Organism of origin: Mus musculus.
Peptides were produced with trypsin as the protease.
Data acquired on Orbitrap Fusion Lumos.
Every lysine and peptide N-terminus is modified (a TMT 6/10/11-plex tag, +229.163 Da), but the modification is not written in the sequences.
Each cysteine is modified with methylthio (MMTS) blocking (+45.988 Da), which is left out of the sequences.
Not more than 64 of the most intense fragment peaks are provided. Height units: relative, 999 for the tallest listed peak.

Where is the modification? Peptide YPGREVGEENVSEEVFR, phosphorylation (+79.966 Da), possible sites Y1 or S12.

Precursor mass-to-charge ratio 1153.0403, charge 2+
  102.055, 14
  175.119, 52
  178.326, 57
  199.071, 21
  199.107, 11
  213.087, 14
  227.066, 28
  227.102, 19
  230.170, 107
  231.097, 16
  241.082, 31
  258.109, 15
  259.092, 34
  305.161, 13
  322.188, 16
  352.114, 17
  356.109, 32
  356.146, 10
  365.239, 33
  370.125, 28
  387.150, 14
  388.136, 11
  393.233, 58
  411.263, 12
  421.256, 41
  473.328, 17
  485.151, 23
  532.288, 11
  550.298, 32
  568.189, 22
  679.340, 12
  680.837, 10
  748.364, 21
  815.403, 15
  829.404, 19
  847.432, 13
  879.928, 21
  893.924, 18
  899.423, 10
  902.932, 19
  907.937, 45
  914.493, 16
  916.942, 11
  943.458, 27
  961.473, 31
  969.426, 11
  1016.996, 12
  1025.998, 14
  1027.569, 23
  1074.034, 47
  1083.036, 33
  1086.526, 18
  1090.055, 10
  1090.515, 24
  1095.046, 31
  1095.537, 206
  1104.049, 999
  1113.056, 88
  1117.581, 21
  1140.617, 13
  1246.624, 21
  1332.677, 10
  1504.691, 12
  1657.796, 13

With the modification at S12, the peptide reads YPGREVGEENVS[Phospho]EEVFR. The signal assigned to b1 at 393.233, b8 at 1117.581 and b9 at 1246.624 is compatible with S12 and not with Y1.

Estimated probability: 0.99
Peak labels: precursor-98^2+ (1104.05) | whole tag (230.17) | b1 (393.23) | y1 (175.12) | y16-98^2+ (907.94) | y3 (421.26) | internal EE (259.09) | a1 (365.24) | y4 (550.30) | internal EE-18 (241.08) | y8-98 (961.47) | b15-98^2+ (943.46) | y9-98 (1090.52) | b8 (1117.58) | y6-98 (748.36) | b9 (1246.62) | b13-98^2+ (829.40) | b14-98^2+ (893.92) | internal EE-28 (231.10) | y2 (322.19) | b6-17 (914.49) | Imm-E (102.06) | y2-17 (305.16) | y7-98 (847.43) | b13-98 (1657.80) | y5 (679.34) | y13-98 (1504.69) | b16-98^2+ (1017.00) | y4-18 (532.29) | b10^2+ (680.84)